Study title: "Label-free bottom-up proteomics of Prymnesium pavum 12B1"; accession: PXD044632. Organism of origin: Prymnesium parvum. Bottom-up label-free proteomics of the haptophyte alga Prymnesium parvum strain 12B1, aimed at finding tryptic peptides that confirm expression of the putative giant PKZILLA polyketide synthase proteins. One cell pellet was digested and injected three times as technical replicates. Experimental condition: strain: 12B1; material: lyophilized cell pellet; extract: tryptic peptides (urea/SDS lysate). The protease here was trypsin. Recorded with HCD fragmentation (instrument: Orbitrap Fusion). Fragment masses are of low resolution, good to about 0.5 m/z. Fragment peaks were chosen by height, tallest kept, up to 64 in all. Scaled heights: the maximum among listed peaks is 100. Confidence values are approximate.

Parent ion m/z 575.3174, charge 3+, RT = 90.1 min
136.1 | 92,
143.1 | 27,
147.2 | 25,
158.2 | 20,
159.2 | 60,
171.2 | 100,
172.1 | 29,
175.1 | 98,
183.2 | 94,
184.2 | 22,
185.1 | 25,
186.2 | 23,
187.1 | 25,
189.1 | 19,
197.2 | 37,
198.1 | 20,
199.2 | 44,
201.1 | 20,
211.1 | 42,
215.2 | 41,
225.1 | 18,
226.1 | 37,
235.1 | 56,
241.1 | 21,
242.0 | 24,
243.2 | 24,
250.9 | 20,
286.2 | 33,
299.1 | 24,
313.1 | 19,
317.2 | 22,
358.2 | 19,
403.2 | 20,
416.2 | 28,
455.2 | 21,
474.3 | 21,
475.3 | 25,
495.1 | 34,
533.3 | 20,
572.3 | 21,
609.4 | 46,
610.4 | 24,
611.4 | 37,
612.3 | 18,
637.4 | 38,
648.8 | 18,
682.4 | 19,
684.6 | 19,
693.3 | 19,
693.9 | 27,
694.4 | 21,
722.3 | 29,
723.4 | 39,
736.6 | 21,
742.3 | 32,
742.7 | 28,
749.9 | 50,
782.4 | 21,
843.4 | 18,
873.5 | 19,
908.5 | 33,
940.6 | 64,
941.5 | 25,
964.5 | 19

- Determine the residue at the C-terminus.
  Arginine (R)

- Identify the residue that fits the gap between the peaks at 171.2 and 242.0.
  The gap comes to 70.8. The residue that fits is alanine (A), residue mass 71.0.

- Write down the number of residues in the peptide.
  16 residues in total.

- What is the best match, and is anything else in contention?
  LGAPLFDTQVAHSVLR - secure

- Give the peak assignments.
  b2 = 171.2 | y1 = 175.1 | y5 = 611.4 | y13+++ = 495.1 | y13++ = 742.3 | a2 = 143.1 | b3 = 242.0 | y8++ = 455.2 | y4 = 474.3 | y12++ = 693.3 | y6 = 682.4 | y5 13C = 612.3

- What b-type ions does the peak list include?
  b2 and b3.

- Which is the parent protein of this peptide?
  RNA helicase (AB1Y20_000714, A0AB34KAW3), residues 105 to 120.

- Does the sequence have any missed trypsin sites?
  No site was missed.